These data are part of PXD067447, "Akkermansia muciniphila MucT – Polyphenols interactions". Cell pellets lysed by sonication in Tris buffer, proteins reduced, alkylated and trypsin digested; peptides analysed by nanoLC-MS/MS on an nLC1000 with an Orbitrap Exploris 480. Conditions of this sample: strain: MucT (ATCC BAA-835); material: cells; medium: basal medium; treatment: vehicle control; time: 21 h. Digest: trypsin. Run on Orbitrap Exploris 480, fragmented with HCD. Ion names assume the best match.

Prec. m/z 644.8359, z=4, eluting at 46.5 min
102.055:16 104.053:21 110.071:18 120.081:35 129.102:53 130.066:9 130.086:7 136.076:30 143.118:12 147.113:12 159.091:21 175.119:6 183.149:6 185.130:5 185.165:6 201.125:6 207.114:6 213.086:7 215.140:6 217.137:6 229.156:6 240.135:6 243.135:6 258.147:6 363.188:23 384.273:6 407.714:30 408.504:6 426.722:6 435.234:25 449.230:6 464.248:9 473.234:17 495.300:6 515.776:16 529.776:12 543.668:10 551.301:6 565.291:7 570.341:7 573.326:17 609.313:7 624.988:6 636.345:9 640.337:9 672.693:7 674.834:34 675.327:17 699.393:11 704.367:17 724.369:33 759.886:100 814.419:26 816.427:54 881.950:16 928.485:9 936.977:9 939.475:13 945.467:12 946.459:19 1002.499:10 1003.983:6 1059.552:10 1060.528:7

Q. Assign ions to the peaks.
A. 147.113 is y(1) | 363.188 is y(3) | 573.326 is y(5) | 704.367 is y(6) | 609.313 is y(10)(2+) | 674.834 is y(11)(2+) | 724.369 is y(12)(2+) | 759.886 is y(13)(2+) | 816.427 is y(14)(2+) | 881.950 is y(15)(2+) | 1003.983 is y(17)(2+) | 384.273 is b(3) | 699.393 is b(5) | 814.419 is b(6) | 407.714 is b(6)(2+) | 945.467 is b(7) | 473.234 is b(7)(2+) | 529.776 is b(8)(2+) | 565.291 is b(9)(2+) | 936.977 is b(15)(2+) | 624.988 is b(15)(3+) | 1002.499 is b(16)(2+) | 129.102 is y(1)-H2O | 130.086 is y(1)-NH3 | 258.147 is y(2)-H2O | 130.066 is y(2)-NH3(2+) | 640.337 is precursor-H2O(4+) | 185.130 is int LA | 201.125 is int IS | 102.055 is immonium E | 104.053 is immonium M | 159.091 is immonium W

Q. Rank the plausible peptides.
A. RKVWEDMLAVMERLDMPISEK
Match probability: 0.99